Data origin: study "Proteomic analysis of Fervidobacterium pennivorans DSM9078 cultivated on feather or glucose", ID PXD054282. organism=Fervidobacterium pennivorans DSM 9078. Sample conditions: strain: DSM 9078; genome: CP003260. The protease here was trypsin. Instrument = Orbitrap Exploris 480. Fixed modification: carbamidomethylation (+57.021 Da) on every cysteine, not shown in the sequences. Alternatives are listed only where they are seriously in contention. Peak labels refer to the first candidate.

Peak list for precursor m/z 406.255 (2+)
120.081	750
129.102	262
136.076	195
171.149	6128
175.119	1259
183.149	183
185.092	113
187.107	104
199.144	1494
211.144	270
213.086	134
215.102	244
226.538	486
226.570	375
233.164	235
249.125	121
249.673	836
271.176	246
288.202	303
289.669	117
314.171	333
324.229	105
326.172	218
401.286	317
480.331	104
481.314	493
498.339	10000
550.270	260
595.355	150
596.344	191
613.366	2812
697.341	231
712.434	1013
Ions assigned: {"175.119": "y(1)+ +R", "288.202": "y(2)+ +L", "401.286": "y(3)+ +L", "498.339": "y(4)+ +P", "249.673": "y(4)++", "613.366": "y(5)+ +D", "712.434": "y(6)+ +V", "199.144": "b(2)+ +VV", "314.171": "b(3)+ +D", "271.176": "y(2)-NH3+", "480.331": "y(4)-H2O+", "481.314": "y(4)-NH3+", "595.355": "y(5)-H2O+", "596.344": "y(5)-NH3+", "171.149": "a(2)+", "183.149": "int PL-CO", "185.092": "int DP-CO", "187.107": "int VD-CO", "211.144": "int PL", "213.086": "int DP", "215.102": "int VD", "324.229": "int PLL", "326.172": "int DPL"}
Sequence: VVDPLLR [0.99]
PTMs: none; Molecular formula: C37H66N10O10; Monoisotopic mass: 810.4963 Da; Explained intensity: 90%; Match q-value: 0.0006; Termini: one end was not made by the enzyme; Order not fixed by the main ion series: none